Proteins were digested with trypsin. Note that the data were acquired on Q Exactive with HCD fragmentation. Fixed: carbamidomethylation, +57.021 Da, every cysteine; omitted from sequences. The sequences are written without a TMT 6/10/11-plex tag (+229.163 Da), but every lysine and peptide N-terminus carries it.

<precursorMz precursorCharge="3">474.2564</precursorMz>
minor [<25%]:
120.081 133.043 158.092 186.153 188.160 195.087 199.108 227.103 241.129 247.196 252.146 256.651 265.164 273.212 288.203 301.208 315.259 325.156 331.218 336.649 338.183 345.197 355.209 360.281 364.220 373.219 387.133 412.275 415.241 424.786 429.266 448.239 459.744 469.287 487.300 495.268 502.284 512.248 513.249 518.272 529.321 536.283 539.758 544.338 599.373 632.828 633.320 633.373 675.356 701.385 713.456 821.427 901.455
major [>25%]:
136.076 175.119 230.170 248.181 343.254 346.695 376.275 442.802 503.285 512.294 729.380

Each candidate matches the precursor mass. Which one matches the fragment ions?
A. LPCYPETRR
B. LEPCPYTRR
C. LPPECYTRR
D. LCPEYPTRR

Option D: LCPEYPTRR. The number of matched b and y ions is 5 for A, 6 for B, 4 for C and 11 for D.

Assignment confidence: almost certain, 99%
What each peak is: 133.043 = immonium C(cam), 136.076 = immonium Y, 158.092 = y1-NH3, 175.119 = y1, 199.108 = int PT, 227.103 = int PE, 230.170 = intact tag, 256.651 = y4-NH3++, 265.164 = y4++, 315.259 = a1, 331.218 = y2, 338.183 = y5-NH3++, 343.254 = b1, 346.695 = y5++, 355.209 = int PTR, 387.133 = int CPE, 415.241 = y3-NH3, 459.744 = y7++, 503.285 = b2, 512.294 = y4-NH3, 518.272 = int YPTR, 529.321 = y4, 539.758 = y8++, 675.356 = y5-NH3, 701.385 = a4, 729.380 = b4, 821.427 = y6, 901.455 = y7-NH3